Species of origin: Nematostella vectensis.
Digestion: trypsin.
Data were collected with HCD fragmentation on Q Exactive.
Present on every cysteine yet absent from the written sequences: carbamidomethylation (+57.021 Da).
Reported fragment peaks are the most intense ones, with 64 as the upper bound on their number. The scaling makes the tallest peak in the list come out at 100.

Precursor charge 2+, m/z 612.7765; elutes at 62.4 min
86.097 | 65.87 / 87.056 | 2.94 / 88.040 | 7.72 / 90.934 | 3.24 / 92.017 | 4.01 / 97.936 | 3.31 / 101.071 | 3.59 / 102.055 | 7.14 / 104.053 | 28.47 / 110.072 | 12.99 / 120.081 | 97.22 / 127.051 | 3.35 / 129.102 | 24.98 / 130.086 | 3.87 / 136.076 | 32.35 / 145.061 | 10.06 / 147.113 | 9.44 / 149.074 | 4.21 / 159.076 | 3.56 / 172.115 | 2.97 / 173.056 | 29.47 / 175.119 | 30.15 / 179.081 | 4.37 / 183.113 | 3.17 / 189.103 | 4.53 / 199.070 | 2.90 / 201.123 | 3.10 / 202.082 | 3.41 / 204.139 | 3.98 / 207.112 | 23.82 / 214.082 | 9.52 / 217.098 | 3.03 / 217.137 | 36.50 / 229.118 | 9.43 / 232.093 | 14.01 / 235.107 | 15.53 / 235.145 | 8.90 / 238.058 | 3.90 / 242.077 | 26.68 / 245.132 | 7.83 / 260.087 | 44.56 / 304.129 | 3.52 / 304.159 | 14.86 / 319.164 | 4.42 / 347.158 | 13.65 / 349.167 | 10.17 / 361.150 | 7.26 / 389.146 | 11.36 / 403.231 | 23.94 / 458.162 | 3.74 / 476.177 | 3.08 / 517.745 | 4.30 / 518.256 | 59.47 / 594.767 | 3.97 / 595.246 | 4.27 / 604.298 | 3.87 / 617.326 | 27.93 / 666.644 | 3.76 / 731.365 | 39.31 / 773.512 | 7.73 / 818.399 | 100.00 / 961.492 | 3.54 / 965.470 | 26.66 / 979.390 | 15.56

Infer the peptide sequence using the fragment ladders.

Precursor m/z 612.7765, charge 2+, neutral mass 1223.538 Da.

From a start of water plus a proton (19.018), the y ions read from the C-terminal end:
y1 175.119: +156.101 = R
y2 304.159: +129.040 = E
y3 403.231: +99.072 = V
y4 518.256: +115.025 = D
y5 617.326: +99.070 = V
y6 731.365: +114.039 = N
y7 818.399: +87.034 = S
y8 965.470: +147.071 = F
Subtracting the last y ion from MH+: 259.08 = residues not identified by this step

From a start of one proton (1.007), the b ions read from the N-terminal end:
b2 173.056: +172.049 = a gap, perhaps D + G
b3 260.087: +87.031 = S

These steps get as far as [172.049]SFSNVDVER, leaving the gaps open.

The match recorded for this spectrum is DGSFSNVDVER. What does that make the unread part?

Gap 172.049 -> DG (172.048)
The whole peptide comes to 1223.542 Da, against 1223.538 measured.

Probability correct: 99%
Peaks accounted for: 87.056: N immonium, 88.040: a1, 102.055: E immonium, 120.081: F immonium, 145.061: a2, 173.056: b2, 175.119: y1, 201.123: internal-VE-CO, 202.082: internal-SN, 207.112: internal-SF-CO, 217.098: internal-SF-H2O, 229.118: internal-VE, 232.093: a3, 235.107: internal-SF, 242.077: b3-H2O, 260.087: b3, 304.159: y2, 389.146: b4-H2O, 403.231: y3, 476.177: b5-H2O, 517.745: y9-H2O++, 518.256: y4, 617.326: y5, 731.365: y6, 818.399: y7, 965.470: y8